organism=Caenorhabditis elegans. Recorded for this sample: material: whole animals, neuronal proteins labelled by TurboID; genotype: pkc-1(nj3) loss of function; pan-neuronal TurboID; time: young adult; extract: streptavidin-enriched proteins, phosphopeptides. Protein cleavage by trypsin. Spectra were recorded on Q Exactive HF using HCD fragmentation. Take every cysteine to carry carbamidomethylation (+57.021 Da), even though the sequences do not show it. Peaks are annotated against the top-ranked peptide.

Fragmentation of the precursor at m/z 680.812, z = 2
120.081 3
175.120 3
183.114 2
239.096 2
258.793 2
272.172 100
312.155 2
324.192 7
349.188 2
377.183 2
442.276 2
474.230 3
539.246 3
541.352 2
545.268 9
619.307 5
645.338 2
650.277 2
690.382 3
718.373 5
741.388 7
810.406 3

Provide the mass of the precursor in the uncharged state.
1359.609 Da. Working: subtract the proton mass 1.00728 from the m/z, then multiply by 2.

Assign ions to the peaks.
175.120 -> y1, 272.172 -> y2, 474.230 -> y4, 545.268 -> y5, 741.388 -> y7, 324.192 -> b3, 810.406 -> y8-H3PO4, 619.307 -> b6-H3PO4, 718.373 -> b7-H3PO4, 183.114 -> a2

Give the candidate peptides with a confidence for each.
(-17.03)-QVLES(+79.97)PVASDPR, 0.99

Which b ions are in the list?
b3.

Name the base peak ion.
m/z 272.172 is assigned as y2, that is, the last 2 residues (PR), charge 1+.

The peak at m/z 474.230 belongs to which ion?
m/z 474.230 is labelled y4, which refers to the last 4 residues (SDPR), charge 1+.

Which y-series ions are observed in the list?
y1, y2, y4, y5 and y7.